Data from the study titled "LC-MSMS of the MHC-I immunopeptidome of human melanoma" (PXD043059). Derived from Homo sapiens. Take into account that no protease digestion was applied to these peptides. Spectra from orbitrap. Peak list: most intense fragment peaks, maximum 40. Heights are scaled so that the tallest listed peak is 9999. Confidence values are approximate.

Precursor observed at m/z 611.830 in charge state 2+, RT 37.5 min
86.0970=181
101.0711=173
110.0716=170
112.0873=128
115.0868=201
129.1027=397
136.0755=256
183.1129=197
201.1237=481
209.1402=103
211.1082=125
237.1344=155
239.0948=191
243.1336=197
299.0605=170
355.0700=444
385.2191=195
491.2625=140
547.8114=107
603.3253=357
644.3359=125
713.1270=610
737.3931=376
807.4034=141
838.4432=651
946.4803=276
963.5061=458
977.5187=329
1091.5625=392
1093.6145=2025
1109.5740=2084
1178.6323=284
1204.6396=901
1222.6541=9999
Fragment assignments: y6 737.3931, y7 +T 838.4432, y9 +VR 1093.6145, b3 +EVR 385.2191, b6 +TGT 644.3359, b7 +Y 807.4034, b8 +R 963.5061, b9 +Q 1091.5625, y2-17 243.1336, y8-17 977.5187, b2-18 211.1082, b8-17 946.4803, a2 201.1237, prec-17^2+ 603.3253, prec 1222.6541, imm L/I 86.0970, imm Q 101.0711, imm R-17 112.0873, imm Y 136.0755
Ranking:
1) EVRTGTYRQL (confident, 98%)
Modifications: none
Elemental formula: C52H87N17O17
Explained intensity: 73%
Cleavages seen: 7 of 9
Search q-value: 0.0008
Measured neutral mass: 1221.645 Da